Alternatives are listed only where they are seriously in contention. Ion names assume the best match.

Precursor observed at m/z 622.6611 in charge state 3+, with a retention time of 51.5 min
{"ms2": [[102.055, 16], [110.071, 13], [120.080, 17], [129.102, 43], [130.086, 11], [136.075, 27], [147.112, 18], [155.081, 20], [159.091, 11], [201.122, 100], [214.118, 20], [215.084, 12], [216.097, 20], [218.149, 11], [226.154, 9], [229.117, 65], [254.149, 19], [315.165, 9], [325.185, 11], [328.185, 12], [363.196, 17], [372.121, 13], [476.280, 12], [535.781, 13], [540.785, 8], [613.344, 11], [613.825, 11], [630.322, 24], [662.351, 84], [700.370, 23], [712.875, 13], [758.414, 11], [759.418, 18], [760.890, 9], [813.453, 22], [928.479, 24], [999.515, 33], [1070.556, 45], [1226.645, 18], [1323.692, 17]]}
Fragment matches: {"110.071": "imm(H)", "155.081": "int. PG", "201.122": "a2", "214.118": "int. VN", "216.097": "int. NT", "229.117": "b2", "254.149": "int. PGV", "315.165": "int. VNT", "325.185": "int. PGVA", "328.185": "b3", "363.196": "y3", "476.280": "y4", "535.781": "y10^2", "613.344": "y5", "613.825": "y12^2", "662.351": "y13^2", "700.370": "y6", "712.875": "y14^2", "760.890": "y15-H2O^2", "813.453": "y7", "928.479": "y8", "999.515": "y9", "1070.556": "y10", "1226.645": "y12", "1323.692": "y13"}
Ranking:
#1 DIVNTPGVAADLSHISTR, probability 0.99
Modified residues: none | Elemental formula: C79H132N24O28 | Calculated mass: 1864.9643 Da | Mass error: -1.5 ppm | Share of listed intensity explained: 72% | From protein: Malate dehydrogenase (LOC116287870, A0A6P8H4G2) | Order taken from the database: D1-I2, G7-V8, S16-R18

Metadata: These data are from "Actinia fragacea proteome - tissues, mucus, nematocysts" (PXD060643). The sample was sourced from Actinia fragacea. The sample: extract: SDT buffer protein extract, trypsin digest. Protein digestion was performed with trypsin. Mass spectrometer Q Exactive HF, fragmentation HCD.